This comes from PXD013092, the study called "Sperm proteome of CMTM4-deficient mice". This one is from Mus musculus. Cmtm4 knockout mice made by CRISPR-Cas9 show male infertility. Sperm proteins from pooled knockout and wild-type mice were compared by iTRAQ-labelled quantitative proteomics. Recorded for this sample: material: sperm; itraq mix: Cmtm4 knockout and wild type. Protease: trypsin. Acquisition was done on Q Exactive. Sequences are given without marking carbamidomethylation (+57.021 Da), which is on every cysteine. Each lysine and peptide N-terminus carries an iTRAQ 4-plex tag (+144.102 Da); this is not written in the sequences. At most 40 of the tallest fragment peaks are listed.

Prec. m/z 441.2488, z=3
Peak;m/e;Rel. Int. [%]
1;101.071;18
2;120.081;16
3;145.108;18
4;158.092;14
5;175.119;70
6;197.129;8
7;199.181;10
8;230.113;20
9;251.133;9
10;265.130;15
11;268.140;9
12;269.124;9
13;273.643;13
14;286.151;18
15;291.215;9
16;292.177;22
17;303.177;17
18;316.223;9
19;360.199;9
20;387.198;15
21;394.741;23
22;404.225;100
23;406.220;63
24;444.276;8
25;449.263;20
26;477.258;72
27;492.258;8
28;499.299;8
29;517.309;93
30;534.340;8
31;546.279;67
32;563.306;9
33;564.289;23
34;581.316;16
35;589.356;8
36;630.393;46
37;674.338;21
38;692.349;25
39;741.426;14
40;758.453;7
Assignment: FNASQLITQR
Probability: 99%
Also possible: nothing close
Monoisotopic mass: 1320.7272 Da
Explained intensity: 81%
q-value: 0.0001
Observed mass: 1320.725 Da
Stretches of unproven order: none
Marked peaks: imm Q at 101.071, imm F at 120.081, cleaved tag at 145.108, y1-NH3 at 158.092, y1 at 175.119, internal-TQ at 230.113, y2-NH3 at 286.151, b1 at 292.177, y2 at 303.177, y3-NH3 at 387.198, y3 at 404.225, b2 at 406.220, a3 at 449.263, b3 at 477.258, y4-H2O at 499.299, y4 at 517.309, b4-H2O at 546.279, b4 at 564.289, y5 at 630.393, b5-H2O at 674.338, b5 at 692.349, y6-NH3 at 741.426, y6 at 758.453